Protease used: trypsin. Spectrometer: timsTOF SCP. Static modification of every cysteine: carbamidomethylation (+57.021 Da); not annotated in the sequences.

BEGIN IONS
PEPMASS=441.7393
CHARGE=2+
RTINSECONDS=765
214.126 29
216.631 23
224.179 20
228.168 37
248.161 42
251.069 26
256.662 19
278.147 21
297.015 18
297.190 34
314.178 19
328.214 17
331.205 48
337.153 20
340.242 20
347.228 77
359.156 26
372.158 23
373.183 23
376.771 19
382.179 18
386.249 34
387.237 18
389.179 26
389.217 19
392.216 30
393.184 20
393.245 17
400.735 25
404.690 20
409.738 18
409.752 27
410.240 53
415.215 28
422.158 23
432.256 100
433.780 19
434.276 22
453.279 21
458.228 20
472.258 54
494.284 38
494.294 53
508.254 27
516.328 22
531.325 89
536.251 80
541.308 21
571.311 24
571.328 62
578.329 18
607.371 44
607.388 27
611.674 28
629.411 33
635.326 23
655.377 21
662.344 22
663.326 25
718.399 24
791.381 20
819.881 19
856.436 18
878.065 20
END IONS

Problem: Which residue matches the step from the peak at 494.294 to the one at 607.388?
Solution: The match is leucine or isoleucine (L/I): gap 113.094, residue mass 113.084.

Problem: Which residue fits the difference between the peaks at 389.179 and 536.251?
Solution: The residue mass of phenylalanine (F) is 147.068, which matches the gap of 147.072.

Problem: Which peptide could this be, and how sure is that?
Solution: M(+15.99)QIFVKT
P(correct): 95%
Other contenders: none in contention

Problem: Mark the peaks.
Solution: y2 at 248.16 | y3 at 347.23 | b3-NH3 at 372.16 | b3 at 389.18 | b4-CH4SO at 472.26 | y4 at 494.29 | b4 at 536.25 | y5 at 607.39 | b5 at 635.33 | y6-NH3 at 718.40